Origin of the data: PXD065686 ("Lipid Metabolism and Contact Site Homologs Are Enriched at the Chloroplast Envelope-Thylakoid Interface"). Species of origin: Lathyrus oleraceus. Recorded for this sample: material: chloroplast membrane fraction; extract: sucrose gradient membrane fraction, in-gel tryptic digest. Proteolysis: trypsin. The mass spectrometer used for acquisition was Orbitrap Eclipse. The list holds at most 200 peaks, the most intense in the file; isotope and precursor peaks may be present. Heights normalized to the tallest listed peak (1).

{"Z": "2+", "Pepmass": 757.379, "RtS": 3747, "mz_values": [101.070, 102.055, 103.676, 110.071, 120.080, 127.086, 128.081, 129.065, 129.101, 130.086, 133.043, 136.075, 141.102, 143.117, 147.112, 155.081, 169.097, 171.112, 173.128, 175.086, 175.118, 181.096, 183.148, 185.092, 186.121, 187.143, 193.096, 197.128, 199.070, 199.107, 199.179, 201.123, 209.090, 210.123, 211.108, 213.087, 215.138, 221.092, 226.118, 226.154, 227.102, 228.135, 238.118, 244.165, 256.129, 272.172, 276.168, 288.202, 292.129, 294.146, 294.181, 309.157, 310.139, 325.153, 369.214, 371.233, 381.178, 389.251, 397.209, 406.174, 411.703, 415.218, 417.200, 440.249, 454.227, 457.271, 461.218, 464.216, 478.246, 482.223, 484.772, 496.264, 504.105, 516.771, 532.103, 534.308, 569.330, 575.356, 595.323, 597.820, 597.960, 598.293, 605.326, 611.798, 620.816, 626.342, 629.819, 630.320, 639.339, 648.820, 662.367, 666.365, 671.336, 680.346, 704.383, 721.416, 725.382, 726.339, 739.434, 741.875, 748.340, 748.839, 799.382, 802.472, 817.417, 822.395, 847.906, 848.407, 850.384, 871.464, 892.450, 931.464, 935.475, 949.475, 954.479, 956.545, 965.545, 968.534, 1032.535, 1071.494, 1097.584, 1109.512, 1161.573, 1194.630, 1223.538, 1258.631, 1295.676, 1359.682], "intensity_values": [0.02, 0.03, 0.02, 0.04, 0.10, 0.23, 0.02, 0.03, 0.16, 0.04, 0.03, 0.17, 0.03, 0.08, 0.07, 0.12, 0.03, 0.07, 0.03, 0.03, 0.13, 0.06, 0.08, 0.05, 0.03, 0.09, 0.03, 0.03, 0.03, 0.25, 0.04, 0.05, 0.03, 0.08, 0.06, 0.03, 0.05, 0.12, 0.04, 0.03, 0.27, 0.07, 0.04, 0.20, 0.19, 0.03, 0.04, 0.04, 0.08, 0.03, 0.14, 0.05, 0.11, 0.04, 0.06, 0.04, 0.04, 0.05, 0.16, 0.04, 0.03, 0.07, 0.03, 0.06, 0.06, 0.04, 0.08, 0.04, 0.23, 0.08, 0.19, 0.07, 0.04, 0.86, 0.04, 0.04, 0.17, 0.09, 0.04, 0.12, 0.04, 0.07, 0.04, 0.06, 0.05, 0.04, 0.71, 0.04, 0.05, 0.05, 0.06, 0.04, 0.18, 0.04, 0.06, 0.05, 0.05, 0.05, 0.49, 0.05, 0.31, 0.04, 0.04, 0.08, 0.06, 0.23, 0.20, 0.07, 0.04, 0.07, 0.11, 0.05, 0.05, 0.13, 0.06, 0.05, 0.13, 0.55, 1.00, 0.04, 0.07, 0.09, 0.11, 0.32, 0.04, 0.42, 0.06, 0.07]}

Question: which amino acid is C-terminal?
It is arginine (R).

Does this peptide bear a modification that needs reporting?
Yes, it is modified: carbamidomethylation on C8 and oxidation on M11.

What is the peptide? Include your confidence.
GPTPEPLC(cam)QVM(ox)LR
Est. probability: 99%

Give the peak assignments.
175.118 y1, 288.202 y2, 534.308 y4, 662.367 y5, 822.395 y6, 411.703 y6^2, 935.475 y7, 1032.535 y8, 516.771 y8^2, 1161.573 y9, 1258.631 y10, 629.819 y10^2, 1359.682 y11, 680.346 y11^2, 155.081 b2, 256.129 b3, 482.223 b5, 968.534 y8-64, 484.772 y8-64^2, 1097.584 y9-64, 1194.630 y10-64, 597.820 y10-64^2, 620.816 y10-18^2, 1295.676 y11-64, 671.336 y11-18^2, 238.118 b3-18, 464.216 b5-18, 127.086 a2, 228.135 a3, 454.227 a5, 725.382 parent-64^2, 101.070 immonium Q, 102.055 immonium E, 133.043 immonium C(cam), 630.320 y10^2 iso1

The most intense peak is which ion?
The m/z 1032.535 peak is y8, meaning the last 8 residues (PLCQVMLR), charge 1+.

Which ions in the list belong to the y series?
y1, y2, y4, y5, y6, y7, y8, y9, y10 and y11.

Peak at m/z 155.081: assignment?
m/z 155.081 is b2: the first 2 residues (GP), charge 1+.